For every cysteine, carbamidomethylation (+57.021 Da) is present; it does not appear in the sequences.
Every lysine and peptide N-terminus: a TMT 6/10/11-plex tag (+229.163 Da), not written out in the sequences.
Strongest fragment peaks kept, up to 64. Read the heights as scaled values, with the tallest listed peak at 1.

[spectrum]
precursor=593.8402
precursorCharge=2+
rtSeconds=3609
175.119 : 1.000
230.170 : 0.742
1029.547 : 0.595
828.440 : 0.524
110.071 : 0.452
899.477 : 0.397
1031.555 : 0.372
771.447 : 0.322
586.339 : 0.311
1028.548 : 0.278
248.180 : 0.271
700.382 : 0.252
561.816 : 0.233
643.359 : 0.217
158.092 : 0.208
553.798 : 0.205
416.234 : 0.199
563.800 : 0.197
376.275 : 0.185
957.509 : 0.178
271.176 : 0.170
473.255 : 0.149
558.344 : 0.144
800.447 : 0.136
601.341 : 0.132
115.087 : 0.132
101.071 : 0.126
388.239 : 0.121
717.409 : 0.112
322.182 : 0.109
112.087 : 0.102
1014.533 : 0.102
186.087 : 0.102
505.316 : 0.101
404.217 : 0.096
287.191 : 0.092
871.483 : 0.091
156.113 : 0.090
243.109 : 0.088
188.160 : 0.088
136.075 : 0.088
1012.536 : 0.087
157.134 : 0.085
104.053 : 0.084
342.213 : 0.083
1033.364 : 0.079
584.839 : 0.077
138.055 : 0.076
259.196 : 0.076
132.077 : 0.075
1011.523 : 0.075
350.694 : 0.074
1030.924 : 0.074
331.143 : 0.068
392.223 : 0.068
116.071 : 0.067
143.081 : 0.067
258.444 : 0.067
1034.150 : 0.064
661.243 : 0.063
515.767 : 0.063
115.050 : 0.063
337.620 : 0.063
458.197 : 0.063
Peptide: GEGLGGQALR - almost certain
Explained intensity: 52%
Cleavages seen: 9 of 9
Protein match: Pericentrin (Pcnt, P48725)
Location: 1505-1514
Order not shown by the fragments: none
Labelled peaks: 101.07: imm(Q) | 112.09: imm(R-NH3) | 158.09: y1-NH3 | 175.12: y1 | 230.17: whole tag | 243.11: GGQ internal | 259.20: a1 | 271.18: y2-NH3 | 287.19: b1 | 342.21: y3-NH3 | 388.24: a2 | 416.23: b2 | 473.26: b3 | 558.34: a4 | 584.84: parent-H2O++ | 586.34: b4 | 601.34: y6 | 643.36: b5 | 700.38: b6 | 771.45: y8 | 800.45: a7 | 828.44: b7 | 871.48: a8 | 899.48: b8

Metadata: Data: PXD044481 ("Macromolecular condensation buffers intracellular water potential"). Organism(s): Mus musculus. Sample conditions: material: primary lung fibroblasts; tmt channels: control, hypoosmotic, hyperosmotic, low temperature, high temperature (duplicates) mixed in one run. The proteins underwent trypsin digestion. Instrument and fragmentation method: Q Exactive, HCD.